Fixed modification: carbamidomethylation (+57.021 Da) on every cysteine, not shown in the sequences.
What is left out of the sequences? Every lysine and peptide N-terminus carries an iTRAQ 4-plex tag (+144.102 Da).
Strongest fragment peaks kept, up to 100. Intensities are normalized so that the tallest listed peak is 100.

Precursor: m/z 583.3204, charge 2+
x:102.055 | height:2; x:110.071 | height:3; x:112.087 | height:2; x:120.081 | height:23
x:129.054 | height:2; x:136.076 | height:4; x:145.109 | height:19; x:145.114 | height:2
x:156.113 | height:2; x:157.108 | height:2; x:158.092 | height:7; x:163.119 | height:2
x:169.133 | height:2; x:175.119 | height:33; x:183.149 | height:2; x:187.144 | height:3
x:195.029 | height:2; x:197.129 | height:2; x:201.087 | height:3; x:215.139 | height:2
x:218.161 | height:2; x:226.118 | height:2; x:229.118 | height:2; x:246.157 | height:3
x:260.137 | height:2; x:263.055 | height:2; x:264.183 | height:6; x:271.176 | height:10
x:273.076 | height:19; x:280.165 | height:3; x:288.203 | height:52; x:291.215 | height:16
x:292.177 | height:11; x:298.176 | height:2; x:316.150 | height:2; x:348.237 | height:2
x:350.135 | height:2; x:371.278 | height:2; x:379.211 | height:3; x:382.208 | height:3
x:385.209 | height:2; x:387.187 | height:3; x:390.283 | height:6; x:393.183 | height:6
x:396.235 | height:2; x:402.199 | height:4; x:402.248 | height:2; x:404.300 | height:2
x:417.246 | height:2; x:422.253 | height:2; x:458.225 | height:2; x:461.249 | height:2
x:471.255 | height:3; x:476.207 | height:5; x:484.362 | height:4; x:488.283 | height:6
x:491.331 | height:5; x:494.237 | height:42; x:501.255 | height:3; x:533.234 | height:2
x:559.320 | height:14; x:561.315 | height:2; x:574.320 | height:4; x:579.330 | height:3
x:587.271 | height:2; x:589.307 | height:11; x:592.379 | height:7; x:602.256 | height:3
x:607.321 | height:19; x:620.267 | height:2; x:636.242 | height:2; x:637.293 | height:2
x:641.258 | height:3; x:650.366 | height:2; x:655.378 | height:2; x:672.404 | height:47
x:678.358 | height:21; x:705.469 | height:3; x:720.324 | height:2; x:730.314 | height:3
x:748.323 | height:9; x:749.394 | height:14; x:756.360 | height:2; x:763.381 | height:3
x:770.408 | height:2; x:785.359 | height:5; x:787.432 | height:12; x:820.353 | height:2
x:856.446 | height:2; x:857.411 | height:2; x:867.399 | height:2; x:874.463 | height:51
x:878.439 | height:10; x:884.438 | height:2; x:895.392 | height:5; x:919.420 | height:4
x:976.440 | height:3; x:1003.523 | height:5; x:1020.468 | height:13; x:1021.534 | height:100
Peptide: FSDLAAELR (0.99)
Mods: only the fixed ones | Formula: C49[13C]3H84N13[15N]O16 | Theoretical neutral mass: 1164.6261 Da | Matched intensity: 59% | Bonds covered: 8 of 8 | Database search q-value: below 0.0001 | From protein: ATP-binding cassette sub-family A member 2 (Abca2, P41234) | Protein positions: 279-287 | Order not shown by the fragments: none
Interpreted peaks: 288.203 = y_2+, 874.463 = y_8+, 672.404 = y_6+, 494.237 = b_3+, 175.119 = y_1+, 120.081 = imm. F, 678.358 = b_5+, 607.321 = b_4+, 145.109 = cleaved tag, 559.320 = y_5+, 749.394 = b_6+, 787.432 = y_7+, 589.307 = b_4-H2O+, 292.177 = b_1+, 878.439 = b_7+, 271.176 = y_2-NH3+, 158.092 = y_1-NH3+, 264.183 = a_1+, 488.283 = y_4+, 574.320 = precursor-H2O++, 579.330 = a_4+, 280.165 = y_5++, 387.187 = int SDLA, 201.087 = int AE, 379.211 = b_2+, 471.255 = y_4-NH3+, 102.055 = imm. E, 417.246 = y_3+, 856.446 = y_8-H2O+, 385.209 = int LAAE, 316.150 = int SDL, 157.108 = y_1-H2O+, 112.087 = imm. R-NH3, 770.408 = y_7-NH3+, 655.378 = y_6-NH3+, 229.118 = int DL, 650.366 = a_5+

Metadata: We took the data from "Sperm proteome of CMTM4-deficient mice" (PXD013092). Taxonomy: Mus musculus. Sample conditions: material: sperm; itraq mix: Cmtm4 knockout and wild type. The peptides come from proteins digested with trypsin. The instrument was Q Exactive.